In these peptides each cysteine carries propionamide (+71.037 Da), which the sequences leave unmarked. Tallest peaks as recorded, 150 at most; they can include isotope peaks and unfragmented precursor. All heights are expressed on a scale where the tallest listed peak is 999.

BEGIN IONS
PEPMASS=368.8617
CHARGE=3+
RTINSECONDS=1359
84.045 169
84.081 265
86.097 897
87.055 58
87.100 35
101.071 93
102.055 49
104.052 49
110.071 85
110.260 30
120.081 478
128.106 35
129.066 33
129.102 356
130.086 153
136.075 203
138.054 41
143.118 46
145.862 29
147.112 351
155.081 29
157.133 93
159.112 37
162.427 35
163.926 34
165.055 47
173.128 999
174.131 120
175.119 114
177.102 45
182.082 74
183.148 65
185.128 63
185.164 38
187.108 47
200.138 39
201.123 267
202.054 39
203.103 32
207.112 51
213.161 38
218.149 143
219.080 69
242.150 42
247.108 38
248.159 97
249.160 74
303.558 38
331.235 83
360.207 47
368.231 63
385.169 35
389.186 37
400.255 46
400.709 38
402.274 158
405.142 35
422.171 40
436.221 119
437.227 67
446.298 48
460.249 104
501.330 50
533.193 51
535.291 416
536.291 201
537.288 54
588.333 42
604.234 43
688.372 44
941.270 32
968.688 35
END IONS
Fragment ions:
147.112: y_1
218.149: y_2
331.235: y_3
402.274: y_4
501.330: y_5
219.080: b_2
405.142: b_4
533.193: b_5
604.234: b_6
129.102: y_1-H2O
130.086: y_1-NH3
200.138: y_2-H2O
201.123: y_2-NH3
155.081: b_2-CH4SO
242.150: AVA internal
84.045: imm E-H2O
84.081: imm K-NH3
86.097: imm L/I
101.071: imm Q
102.055: imm E
104.052: imm M
87.100: imm L/I M+1
Call: AM(ox)GEQAVALAK
Match confidence: 0.99
Formula: C46H81N13O16S | Theoretical neutral mass: 1103.5645 Da | Error: -1.1 ppm | Share of listed intensity explained: 42% | Bonds covered: 8 of 10 | Taxon: Bos taurus | Precursor neutral mass: 1103.563 Da

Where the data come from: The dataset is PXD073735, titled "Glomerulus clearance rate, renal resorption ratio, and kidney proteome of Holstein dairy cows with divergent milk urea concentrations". The material is from Bos taurus. Recorded for this sample: strain: German Holstein; material: kidney cortex and medulla; medium: total mixed ration, 15% crude protein. Proteolysis was carried out with trypsin. The peptides were measured on Q Exactive HF.